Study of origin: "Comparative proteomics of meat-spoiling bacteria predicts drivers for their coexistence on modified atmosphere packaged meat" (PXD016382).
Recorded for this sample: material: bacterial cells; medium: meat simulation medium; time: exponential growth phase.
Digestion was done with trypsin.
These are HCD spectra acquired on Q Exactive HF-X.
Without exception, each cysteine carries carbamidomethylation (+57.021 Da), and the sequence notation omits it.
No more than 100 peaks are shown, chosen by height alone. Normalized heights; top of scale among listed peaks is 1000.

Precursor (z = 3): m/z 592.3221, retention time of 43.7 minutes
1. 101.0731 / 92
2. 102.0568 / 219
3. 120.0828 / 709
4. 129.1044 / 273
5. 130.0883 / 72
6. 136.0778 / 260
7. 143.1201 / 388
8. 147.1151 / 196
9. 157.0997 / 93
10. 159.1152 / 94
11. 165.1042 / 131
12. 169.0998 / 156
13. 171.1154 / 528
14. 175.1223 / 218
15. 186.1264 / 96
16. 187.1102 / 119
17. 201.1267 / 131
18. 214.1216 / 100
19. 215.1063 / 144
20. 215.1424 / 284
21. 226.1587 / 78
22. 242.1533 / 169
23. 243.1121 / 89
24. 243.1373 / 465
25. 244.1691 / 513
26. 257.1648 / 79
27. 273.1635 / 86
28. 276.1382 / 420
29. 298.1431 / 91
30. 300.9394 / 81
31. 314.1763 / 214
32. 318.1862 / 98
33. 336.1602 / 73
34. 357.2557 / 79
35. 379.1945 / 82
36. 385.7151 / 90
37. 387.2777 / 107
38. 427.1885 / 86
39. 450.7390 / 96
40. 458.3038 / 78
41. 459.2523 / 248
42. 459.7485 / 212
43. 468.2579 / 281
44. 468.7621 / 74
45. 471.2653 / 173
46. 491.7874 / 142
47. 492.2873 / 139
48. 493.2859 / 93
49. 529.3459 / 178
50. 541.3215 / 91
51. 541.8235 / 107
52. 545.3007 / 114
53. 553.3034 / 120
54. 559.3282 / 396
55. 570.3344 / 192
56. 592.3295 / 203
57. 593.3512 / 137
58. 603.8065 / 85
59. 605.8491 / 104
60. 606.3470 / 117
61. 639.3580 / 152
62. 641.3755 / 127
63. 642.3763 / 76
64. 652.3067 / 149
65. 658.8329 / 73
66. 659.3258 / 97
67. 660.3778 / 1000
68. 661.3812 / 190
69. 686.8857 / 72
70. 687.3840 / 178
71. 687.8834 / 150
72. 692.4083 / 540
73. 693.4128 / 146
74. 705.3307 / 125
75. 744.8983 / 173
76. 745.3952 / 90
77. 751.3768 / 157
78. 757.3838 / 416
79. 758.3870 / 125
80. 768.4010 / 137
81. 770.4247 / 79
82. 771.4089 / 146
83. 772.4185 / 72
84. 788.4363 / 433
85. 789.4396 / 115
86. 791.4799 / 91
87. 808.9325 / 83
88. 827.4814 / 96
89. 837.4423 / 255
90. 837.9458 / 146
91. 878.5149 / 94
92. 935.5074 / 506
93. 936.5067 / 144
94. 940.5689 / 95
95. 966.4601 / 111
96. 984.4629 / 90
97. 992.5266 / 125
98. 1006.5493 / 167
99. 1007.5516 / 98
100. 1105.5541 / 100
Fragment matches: y1 = 147.1151 | y2 = 244.1691 | y3 = 357.2557 | y4 = 458.3038 | y5 = 529.3459 | y6 = 692.4083 | y7 = 791.4799 | y8 = 878.5149 | b2 = 186.1264 | b5 = 471.2653 | b7 = 639.3580 | b8 = 768.4010 | b13++ = 659.3258 | y1-H2O = 129.1044 | y1-NH3 = 130.0883 | y2-H2O = 226.1587 | b2-NH3 = 169.0998 | b8-NH3 = 751.3768 | b10-H2O = 966.4601 | b15-H2O++ = 757.3838 | internal-PAE = 298.1431 | internal-YAT = 336.1602 | internal-PAEE = 427.1885 | immonium E = 102.0568 | immonium Y = 136.0778 | y6 M+1 = 693.4128
Best match: GKVDAPAEESVYATLPK (very strong)
Modifications: none; Elemental formula: C79H127N19O27; Bond coverage: 12 of 16; Precursor neutral mass: 1773.944 Da; Order taken from the database: G1-K2, V3-A5, P6-A7